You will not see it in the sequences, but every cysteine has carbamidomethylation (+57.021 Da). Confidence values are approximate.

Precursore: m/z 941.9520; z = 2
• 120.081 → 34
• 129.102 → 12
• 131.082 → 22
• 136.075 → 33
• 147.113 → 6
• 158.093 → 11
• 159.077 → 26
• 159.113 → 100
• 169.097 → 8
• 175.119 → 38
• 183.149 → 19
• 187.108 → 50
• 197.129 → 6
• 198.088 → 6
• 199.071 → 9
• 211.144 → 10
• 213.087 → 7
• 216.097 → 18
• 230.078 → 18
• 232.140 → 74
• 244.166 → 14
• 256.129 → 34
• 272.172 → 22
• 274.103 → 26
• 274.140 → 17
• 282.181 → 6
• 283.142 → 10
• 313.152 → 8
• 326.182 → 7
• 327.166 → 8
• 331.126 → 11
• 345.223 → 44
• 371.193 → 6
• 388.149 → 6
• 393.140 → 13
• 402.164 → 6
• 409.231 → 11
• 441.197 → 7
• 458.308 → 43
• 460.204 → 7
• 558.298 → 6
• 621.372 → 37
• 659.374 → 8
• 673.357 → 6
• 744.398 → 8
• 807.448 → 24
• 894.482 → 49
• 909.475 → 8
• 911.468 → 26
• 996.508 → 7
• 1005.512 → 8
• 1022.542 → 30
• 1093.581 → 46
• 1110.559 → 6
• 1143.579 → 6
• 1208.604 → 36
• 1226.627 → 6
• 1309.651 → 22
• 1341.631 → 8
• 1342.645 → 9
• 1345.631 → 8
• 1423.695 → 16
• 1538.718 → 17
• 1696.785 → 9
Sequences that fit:
1. SVSADNTDAQSWYLLGR, near certain, 99%
Theoretical neutral mass: 1881.8857 Da
Error: +2.0 ppm
Matched intensity: 72%
Bond coverage: 15 of 16
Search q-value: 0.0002
From protein: Transcriptional corepressor Cyc8 (KXV57_005783, A0A229X907)
Position in protein: 294-310
Stretches of unproven order: S1-V2
Marked peaks:
• 120.081 → 34 n/a
• 129.102 → 12 n/a
• 131.082 → 22 int(SA-CO)
• 136.075 → 33 imm(Y)
• 147.113 → 6 n/a
• 158.093 → 11 y1-NH3
• 159.077 → 26 int(SA)
• 159.113 → 100 a2
• 169.097 → 8 b2-H2O
• 175.119 → 38 y1
• 183.149 → 19 n/a
• 187.108 → 50 b2
• 197.129 → 6 n/a
• 198.088 → 6 int(NT-H2O)
• 199.071 → 9 n/a
• 211.144 → 10 n/a
• 213.087 → 7 n/a
• 216.097 → 18 int(NT)
• 230.078 → 18 n/a
• 232.140 → 74 y2
• 244.166 → 14 n/a
• 256.129 → 34 b3-H2O
• 272.172 → 22 n/a
• 274.103 → 26 int(SAD)
• 274.140 → 17 b3
• 282.181 → 6 n/a
• 283.142 → 10 n/a
• 313.152 → 8 n/a
• 326.182 → 7 n/a
• 327.166 → 8 b4-H2O
• 331.126 → 11 int(DNT)
• 345.223 → 44 y3
• 371.193 → 6 n/a
• 388.149 → 6 int(SADN)
• 393.140 → 13 n/a
• 402.164 → 6 int(ADNT)
• 409.231 → 11 n/a
• 441.197 → 7 n/a
• 458.308 → 43 y4
• 460.204 → 7 b5
• 558.298 → 6 n/a
• 621.372 → 37 y5
• 659.374 → 8 n/a
• 673.357 → 6 n/a
• 744.398 → 8 n/a
• 807.448 → 24 y6
• 894.482 → 49 y7
• 909.475 → 8 n/a
• 911.468 → 26 n/a
• 996.508 → 7 n/a
• 1005.512 → 8 y8-NH3
• 1022.542 → 30 y8
• 1093.581 → 46 y9
• 1110.559 → 6 n/a
• 1143.579 → 6 n/a
• 1208.604 → 36 y10
• 1226.627 → 6 n/a
• 1309.651 → 22 y11
• 1341.631 → 8 n/a
• 1342.645 → 9 n/a
• 1345.631 → 8 n/a
• 1423.695 → 16 y12
• 1538.718 → 17 y13
• 1696.785 → 9 y15
Likely co-fragmented peptide: NDYFSDFSGVYSQISR, charge 2, m/z 942.92; its peaks: b2 = 230.08; b3 = 393.14; y8 = 909.48; y9 = 996.51; y10 = 1143.58; y12 = 1345.63

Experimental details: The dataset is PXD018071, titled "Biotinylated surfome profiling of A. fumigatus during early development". Taxonomy: Aspergillus fumigatus CEA10. Sample details: strain: CEA10; extract: SDS buffer extract. Digest: trypsin. Instrument used: Q Exactive HF.